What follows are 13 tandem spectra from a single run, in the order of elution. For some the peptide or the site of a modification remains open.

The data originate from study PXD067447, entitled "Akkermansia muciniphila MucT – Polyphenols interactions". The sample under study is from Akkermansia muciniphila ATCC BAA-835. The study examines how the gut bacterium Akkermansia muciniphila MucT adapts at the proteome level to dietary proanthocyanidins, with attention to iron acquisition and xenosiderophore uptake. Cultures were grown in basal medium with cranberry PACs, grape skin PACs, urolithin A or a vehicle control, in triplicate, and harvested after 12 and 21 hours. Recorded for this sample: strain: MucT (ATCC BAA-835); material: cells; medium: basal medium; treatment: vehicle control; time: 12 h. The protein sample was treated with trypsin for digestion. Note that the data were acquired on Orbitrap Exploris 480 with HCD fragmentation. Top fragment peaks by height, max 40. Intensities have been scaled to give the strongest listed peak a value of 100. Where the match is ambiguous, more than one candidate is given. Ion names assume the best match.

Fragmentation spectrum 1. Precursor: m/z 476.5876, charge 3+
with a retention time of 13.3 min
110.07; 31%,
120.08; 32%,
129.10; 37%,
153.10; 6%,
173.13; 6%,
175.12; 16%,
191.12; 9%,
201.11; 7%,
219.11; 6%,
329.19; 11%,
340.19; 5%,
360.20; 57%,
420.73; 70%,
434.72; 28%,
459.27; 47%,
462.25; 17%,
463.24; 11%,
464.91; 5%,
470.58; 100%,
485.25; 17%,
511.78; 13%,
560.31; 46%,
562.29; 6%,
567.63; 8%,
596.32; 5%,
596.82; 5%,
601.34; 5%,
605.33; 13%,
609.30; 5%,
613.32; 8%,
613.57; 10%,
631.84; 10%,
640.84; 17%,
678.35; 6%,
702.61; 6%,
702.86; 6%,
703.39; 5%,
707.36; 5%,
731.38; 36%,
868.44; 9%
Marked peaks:
175.12: y1
360.20: y4
459.27: y5
560.31: y6
605.33: y12^2
640.84: y13^2
219.11: b2
731.38: b7
868.44: b8
434.72: b8^2
485.25: b9^2
340.19: y7-H2O^2
596.32: y12-H2O^2
596.82: y12-NH3^2
631.84: y13-H2O^2
201.11: b2-H2O
191.12: a2
703.39: a7
470.58: prec-H2O^3
110.07: imm H
120.08: imm F
Peptide candidates:
1. FAIREGGHTVGAGR: 0.75

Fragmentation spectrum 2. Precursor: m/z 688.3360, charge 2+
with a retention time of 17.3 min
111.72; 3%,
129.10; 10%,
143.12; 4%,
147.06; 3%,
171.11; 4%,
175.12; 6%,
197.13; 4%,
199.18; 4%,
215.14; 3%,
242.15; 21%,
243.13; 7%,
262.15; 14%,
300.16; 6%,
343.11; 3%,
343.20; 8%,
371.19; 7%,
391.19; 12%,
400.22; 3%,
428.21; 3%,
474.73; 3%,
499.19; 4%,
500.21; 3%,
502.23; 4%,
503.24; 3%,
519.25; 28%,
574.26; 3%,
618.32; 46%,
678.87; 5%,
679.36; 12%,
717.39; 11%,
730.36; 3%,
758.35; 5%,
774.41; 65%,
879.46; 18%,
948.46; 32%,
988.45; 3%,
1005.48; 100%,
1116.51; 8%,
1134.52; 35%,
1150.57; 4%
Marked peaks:
175.12: y1
262.15: y2
391.19: y3
519.25: y4
618.32: y5
717.39: y6
774.41: y7
948.46: y8
474.73: y8^2
1005.48: y9
503.24: y9^2
1134.52: y10
242.15: b3
371.19: b4
428.21: b5
758.35: b8
502.23: y4-NH3
988.45: y9-NH3
1116.51: y10-H2O
343.20: a4
730.36: a8
143.12: int. GL-CO
171.11: int. GL
215.14: int. LE-CO
243.13: int. LE
300.16: int. GLE
Peptide candidates:
1. AGLEGC[Propionamide]GVVQESR: 0.90

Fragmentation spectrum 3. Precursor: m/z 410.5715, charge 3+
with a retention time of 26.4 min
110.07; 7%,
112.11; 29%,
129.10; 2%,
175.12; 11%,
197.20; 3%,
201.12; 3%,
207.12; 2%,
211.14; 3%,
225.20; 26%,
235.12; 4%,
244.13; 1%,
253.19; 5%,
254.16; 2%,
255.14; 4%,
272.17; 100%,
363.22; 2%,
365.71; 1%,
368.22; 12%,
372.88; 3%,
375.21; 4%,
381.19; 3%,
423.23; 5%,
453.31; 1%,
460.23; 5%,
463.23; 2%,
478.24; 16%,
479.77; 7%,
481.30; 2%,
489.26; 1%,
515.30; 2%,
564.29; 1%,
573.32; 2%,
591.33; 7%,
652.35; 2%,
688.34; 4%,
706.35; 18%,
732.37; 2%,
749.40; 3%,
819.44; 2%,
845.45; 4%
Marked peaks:
175.12: y1
272.17: y2
515.30: y4
652.35: y5
749.40: y6
375.21: y6^2
489.26: y8^2
253.19: b2
368.22: b3
481.30: b4
479.77: b8^2
254.16: y2-H2O
112.11: a1
225.20: a2
453.31: a4
207.12: int. PH-CO
211.14: int. LP
235.12: int. PH
244.13: int. KD
381.19: int. HKD
463.23: int. DLPH
478.24: int. PHKD
110.07: imm H
Peptide candidates:
1. [Delta:H(2)C(2)]-ILDLPHKDPR: 0.85

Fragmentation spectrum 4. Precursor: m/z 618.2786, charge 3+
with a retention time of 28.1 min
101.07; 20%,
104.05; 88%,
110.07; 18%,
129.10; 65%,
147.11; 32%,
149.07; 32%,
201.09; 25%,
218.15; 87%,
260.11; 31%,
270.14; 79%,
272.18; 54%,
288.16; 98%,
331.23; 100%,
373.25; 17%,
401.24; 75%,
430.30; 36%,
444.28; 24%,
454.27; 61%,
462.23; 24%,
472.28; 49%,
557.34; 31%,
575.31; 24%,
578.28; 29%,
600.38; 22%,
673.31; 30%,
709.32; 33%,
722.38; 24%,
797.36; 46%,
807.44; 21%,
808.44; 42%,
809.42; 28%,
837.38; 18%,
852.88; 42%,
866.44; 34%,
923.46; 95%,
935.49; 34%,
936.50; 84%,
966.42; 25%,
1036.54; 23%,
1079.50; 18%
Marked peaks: none made
Peptide candidates: no peptide assigned

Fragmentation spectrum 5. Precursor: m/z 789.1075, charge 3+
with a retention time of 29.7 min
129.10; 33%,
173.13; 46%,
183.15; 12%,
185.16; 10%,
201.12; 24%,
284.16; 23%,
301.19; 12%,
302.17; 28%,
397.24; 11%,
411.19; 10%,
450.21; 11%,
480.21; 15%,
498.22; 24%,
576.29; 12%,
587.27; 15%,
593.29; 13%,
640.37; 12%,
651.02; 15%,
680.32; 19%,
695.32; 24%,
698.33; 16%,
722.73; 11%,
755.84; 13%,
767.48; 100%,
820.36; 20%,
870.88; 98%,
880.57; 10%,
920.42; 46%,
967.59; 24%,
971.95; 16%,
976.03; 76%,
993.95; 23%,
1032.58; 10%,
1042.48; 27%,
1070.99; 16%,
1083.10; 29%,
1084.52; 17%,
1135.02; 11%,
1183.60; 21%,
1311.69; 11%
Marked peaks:
301.19: y3
1084.52: y11
1183.60: y12
1311.69: y13
976.03: y19^2
1032.58: y20^2
1083.10: y21^2
201.12: b2
302.17: b3
129.10: y1-H2O
284.16: b3-H2O
397.24: b4-H2O
173.13: a2
640.37: int. PDKVTV
Peptide candidates:
1. SITLPDKVTVKVN[Ammonia-loss]GSSVQVEGPK: 0.25
2. SITLPDKVTVKVNGSSVQ[Ammonia-loss]VEGPK: 0.10

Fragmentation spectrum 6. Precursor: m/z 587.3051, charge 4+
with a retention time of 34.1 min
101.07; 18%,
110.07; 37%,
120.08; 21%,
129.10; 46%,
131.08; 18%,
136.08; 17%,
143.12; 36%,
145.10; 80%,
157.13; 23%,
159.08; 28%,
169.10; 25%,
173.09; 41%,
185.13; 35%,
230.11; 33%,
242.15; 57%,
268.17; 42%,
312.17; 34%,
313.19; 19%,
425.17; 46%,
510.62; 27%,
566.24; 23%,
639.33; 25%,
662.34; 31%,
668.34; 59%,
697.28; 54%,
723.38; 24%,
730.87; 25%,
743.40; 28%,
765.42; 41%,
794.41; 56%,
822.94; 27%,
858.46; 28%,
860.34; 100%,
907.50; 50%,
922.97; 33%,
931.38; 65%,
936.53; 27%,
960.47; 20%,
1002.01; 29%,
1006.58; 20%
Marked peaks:
960.47: y8
662.34: y11^2
730.87: y12^2
822.94: y14^2
858.46: y15^2
922.97: y16^2
639.33: y17^3
1002.01: y18^2
668.34: y18^3
173.09: b2
230.11: b3
145.10: a2
242.15: int. AGL
110.07: imm H
120.08: imm F
Peptide candidates:
1. TAGLSAEAALHHLLFTHEDVGR isolated at M+1: 0.90

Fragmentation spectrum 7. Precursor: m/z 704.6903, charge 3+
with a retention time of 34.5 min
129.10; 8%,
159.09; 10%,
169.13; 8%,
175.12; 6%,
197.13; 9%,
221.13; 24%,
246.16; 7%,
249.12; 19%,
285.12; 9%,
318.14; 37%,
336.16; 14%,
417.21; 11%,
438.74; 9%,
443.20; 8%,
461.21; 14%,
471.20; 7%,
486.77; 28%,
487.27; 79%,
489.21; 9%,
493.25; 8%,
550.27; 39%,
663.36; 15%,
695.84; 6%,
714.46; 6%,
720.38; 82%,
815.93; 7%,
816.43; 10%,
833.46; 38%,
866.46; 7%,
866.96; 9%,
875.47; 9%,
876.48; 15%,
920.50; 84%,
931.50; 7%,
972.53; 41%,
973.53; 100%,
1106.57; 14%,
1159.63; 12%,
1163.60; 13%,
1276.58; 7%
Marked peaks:
175.12: y1
246.16: y2
1276.58: y11
920.50: b9-NH3
Peptide candidates:
1. ADIPVVQITTGTMC[Propionamide]HLDAR: 0.15
2. LAM[Oxidation]RREMTDQMLPLFSR isolated at M+1: 0.10

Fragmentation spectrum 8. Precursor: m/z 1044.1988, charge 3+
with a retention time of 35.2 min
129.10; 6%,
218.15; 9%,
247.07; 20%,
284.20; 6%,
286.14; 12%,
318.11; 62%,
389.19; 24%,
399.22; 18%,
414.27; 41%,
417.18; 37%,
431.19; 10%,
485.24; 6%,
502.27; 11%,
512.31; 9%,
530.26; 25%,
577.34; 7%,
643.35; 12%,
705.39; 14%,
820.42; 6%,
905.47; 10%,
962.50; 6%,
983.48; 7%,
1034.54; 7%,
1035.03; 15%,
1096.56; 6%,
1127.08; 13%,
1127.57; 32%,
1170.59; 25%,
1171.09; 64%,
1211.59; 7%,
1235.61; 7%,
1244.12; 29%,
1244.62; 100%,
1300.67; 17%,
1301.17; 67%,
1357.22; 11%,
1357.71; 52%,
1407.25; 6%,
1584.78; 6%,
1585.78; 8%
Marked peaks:
218.15: y2
414.27: y4
577.34: y5
705.39: y6
820.42: y7
983.48: y8
1096.56: y9
1211.59: y10
1584.78: y14
1034.54: y19^2
1170.59: y22^2
1244.12: y23^2
1300.67: y24^2
1357.22: y25^2
247.07: b2
318.11: b3
417.18: b4
530.26: b5
643.35: b6
129.10: y1-H2O
1235.61: y23-NH3^2
389.19: a4
502.27: a5
284.20: int. AVL
286.14: int. DAV
399.22: int. DAVL
1035.03: y19^2 iso1
1171.09: y22^2 iso1
1244.62: y23^2 iso1
1301.17: y24^2 iso1
1357.71: y25^2 iso1
1585.78: y14 iso1
Peptide candidates:
1. MDAVLLFSGQGAQKVGMGKDLYDQYPVAK isolated at M+1: 0.90

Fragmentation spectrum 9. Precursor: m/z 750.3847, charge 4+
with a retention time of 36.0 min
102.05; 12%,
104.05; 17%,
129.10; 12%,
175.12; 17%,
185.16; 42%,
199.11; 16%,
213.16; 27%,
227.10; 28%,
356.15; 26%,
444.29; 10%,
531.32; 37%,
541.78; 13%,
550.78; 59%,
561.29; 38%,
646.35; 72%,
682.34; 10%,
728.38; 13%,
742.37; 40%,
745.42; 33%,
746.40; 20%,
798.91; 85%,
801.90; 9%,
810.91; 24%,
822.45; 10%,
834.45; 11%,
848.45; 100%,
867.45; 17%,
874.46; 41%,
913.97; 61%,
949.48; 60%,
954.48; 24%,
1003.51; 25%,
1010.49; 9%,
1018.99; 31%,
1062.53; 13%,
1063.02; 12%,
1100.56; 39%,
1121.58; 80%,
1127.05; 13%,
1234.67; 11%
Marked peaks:
175.12: y1
444.29: y4
531.32: y5
646.35: y6
745.42: y7
874.46: y8
1003.51: y9
1100.56: y10
550.78: y10^2
742.37: b13^2
798.91: b14^2
848.45: b15^2
913.97: b16^2
949.48: b17^2
1062.53: b19^2
1127.05: b20^2
541.78: y10-H2O^2
185.16: int. LV-CO
199.11: int. PE-CO
213.16: int. LV
227.10: int. PE
356.15: int. PEE
102.05: imm E
104.05: imm M
Peptide candidates:
1. TLESNHVDFRNGLLVMAPEEVDSAVVR isolated at M+1: 0.90

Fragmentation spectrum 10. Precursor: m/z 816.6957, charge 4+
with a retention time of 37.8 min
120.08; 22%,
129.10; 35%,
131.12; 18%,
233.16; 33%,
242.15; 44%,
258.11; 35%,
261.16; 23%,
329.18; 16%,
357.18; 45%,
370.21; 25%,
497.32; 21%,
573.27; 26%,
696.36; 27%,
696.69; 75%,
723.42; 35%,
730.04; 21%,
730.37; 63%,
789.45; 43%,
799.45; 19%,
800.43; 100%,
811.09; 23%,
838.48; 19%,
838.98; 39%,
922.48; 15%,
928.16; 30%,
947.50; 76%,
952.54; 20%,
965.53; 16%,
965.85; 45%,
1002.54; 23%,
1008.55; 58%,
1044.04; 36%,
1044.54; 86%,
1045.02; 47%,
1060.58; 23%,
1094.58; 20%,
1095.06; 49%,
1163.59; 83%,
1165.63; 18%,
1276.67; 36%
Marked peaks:
497.32: y4
723.42: y6
789.45: y14^2
838.98: y15^2
952.54: y17^2
965.53: y26^3
242.15: b2
370.21: b3
129.10: y1-H2O
120.08: imm F
Peptide candidates:
1. LQQLSGNKESFQNLVN[Deamidated]QAVAEIKPEPPRK: 0.50
2. LQQLSGNKESFQNLVNQ[Deamidated]AVAEIKPEPPRK: 0.30

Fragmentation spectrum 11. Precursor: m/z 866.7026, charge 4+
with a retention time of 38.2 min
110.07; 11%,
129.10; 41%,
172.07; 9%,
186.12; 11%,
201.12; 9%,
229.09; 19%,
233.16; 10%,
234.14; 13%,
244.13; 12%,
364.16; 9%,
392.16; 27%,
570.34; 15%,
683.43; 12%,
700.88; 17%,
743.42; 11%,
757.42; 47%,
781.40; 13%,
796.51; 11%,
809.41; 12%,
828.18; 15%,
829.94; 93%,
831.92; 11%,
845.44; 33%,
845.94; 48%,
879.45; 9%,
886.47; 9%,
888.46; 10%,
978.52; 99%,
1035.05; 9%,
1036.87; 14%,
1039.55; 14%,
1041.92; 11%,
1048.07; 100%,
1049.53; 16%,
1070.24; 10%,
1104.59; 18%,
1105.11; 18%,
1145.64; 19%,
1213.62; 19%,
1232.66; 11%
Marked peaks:
234.14: y2
1145.64: y10
1232.66: y11
845.44: y15^2
244.13: b3
1039.55: b10
129.10: a2
110.07: imm H
845.94: y15^2 iso1
Peptide candidates:
1. GVSLFDGLHIPESHATLPSC[Propionamide]VSPATIRIMESK: 0.35

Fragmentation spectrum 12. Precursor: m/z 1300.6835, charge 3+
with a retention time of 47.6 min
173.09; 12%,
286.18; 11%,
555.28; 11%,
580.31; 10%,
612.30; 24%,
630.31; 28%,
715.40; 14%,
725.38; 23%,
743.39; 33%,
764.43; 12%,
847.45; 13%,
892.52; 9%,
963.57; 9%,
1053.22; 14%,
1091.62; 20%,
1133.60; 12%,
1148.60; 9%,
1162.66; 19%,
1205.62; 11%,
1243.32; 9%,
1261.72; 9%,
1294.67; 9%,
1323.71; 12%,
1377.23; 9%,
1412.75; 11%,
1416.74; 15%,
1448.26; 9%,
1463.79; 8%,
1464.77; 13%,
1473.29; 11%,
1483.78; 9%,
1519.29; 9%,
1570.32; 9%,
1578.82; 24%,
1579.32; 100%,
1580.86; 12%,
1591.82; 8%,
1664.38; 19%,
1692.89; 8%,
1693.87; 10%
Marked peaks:
580.31: y5
764.43: y7
892.52: y8
963.57: y9
1091.62: y11
1162.66: y12
1261.72: y13
1463.79: y15
1692.89: y18
1148.60: y24^2
1578.82: y32^2
173.09: b2
286.18: b3
630.31: b7
743.39: b8
555.28: b6-H2O
612.30: b7-H2O
725.38: b8-H2O
715.40: a8
1294.67: prec-NH3^3
1579.32: y32^2 iso1
Peptide candidates:
1. TALTDAGLPDIGEHLVGQTAFVTGASDVAGAAKAINTFAK isolated at M+1: 0.60
2. TALTDAGLPDIGEHLVGQ[Deamidated]TAFVTGASDVAGAAKAINTFAK: 0.15

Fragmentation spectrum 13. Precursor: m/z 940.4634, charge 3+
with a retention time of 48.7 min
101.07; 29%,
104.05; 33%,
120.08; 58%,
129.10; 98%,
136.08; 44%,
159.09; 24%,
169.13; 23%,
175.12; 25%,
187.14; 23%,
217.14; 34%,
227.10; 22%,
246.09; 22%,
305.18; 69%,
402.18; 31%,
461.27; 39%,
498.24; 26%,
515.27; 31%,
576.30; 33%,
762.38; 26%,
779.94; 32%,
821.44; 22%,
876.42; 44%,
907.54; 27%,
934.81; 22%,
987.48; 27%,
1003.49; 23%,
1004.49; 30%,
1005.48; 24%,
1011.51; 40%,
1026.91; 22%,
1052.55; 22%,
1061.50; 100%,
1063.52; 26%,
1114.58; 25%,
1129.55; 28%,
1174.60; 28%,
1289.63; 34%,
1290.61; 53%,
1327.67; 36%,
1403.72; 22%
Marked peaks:
305.18: y3
461.27: y5
576.30: y6
762.38: y7
876.42: y8
1004.49: y9
1061.50: y10
1174.60: y11
1289.63: y12
402.18: b4
515.27: b5
498.24: b5-NH3
129.10: a2
246.09: int. MN
101.07: imm Q
104.05: imm M
159.09: imm W
Peptide candidates:
1. GVMNIGSGGMVLAQ[Deamidated]TLDLGQNWDGVSAK: 0.60
2. GVMNIGSGGMVLAQTLDLGQNWDGVSAK isolated at M+1: 0.25